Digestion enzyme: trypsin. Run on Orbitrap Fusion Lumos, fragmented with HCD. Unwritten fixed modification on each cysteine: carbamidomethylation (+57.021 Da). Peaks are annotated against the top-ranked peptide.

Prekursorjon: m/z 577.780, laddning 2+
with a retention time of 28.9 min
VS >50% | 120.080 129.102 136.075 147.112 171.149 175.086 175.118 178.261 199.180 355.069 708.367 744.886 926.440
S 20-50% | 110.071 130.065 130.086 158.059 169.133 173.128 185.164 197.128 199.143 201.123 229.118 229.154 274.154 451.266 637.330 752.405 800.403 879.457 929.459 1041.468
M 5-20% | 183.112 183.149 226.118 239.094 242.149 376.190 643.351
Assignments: 175.118 is y1+ +R; 451.266 is y3+ +IY; 637.330 is y5+ +AD; 708.367 is y6+ +A; 926.440 is y8+ +SM; 1041.468 is y9+ +D; 229.118 is b2+ +ID; 201.123 is a2+; 136.075 is imm. Y
First choice: IDSMAADIYR
Confidence in the match: very strong
Modifications: none | Theoretical neutral mass: 1153.5438 Da | Explained intensity: 25% | Observed mass: 1153.545 Da | Residues whose order the peaks leave open: S3-M4, A6-D7, I8-Y9